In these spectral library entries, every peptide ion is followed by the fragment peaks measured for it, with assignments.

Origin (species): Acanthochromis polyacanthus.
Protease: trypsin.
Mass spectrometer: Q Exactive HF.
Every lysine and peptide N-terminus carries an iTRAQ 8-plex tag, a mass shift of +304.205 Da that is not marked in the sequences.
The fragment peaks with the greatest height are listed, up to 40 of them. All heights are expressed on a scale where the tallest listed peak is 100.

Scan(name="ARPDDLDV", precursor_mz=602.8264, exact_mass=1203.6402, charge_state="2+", peakList=[(1060.5505,32.4),(900.4459,59.4),(899.3899,13.3),(859.4567,46.0,"b5"),(842.4282,33.8,"b5-NH3"),(556.2213,15.1,"int(PDDLD)"),(532.3426,16.5,"b2"),(515.3190,63.6,"b2-NH3"),(451.3169,14.0),(430.2335,35.5,"b5++"),(376.2463,42.5,"b1"),(372.7188,11.6,"b4++"),(358.8406,9.8),(328.1140,44.2,"int(PDD)"),(305.2091,10.6),(303.1783,12.8),(288.2031,35.5),(233.1134,41.6,"y2"),(229.1187,12.7),(219.1932,43.0),(205.1909,44.6),(203.1841,33.3),(201.1831,100.0),(187.1081,33.2),(175.1190,47.4),(166.1018,14.0),(165.1175,10.4),(162.0946,44.7),(161.1105,14.1),(160.0881,19.1),(159.1041,10.5),(158.0923,9.8),(149.1166,34.9),(147.1081,17.5),(145.1096,45.8),(143.1003,37.5),(141.1026,19.3),(139.0865,12.3),(136.0761,14.9)])
Confidence: 0.95

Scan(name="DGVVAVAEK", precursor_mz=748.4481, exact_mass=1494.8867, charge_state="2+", peakList=[(1277.7026,9.0),(1191.6906,37.8),(1109.6256,6.7),(1076.6682,15.1,"y8"),(1045.5894,9.9,"b8"),(920.5684,13.1,"y6"),(916.5364,14.8,"b7"),(845.5022,29.4,"b6"),(821.5020,18.4,"y5"),(750.4639,12.4,"y4"),(746.4332,46.3,"b5"),(675.3965,38.4,"b4"),(651.3962,22.6,"y3"),(580.3609,11.2,"y2"),(576.3287,51.3,"b3"),(548.3333,25.2,"a3"),(477.2602,26.5,"b2"),(451.3164,36.2,"y1"),(420.2375,75.2,"b1"),(415.1988,8.4),(344.1627,6.0),(322.2379,8.6),(305.2109,18.7,"whole tag"),(259.0927,5.6),(223.2006,15.4),(221.1934,9.2),(219.1936,68.8),(205.1902,22.1),(203.1839,14.1),(201.1832,100.0),(175.1189,11.4),(165.1176,7.1),(163.0983,6.0),(161.1106,12.3),(149.1161,12.6),(147.1077,21.4),(145.1100,30.6),(143.0997,26.7),(141.1030,17.1),(139.0865,10.7)])
Confidence: 0.99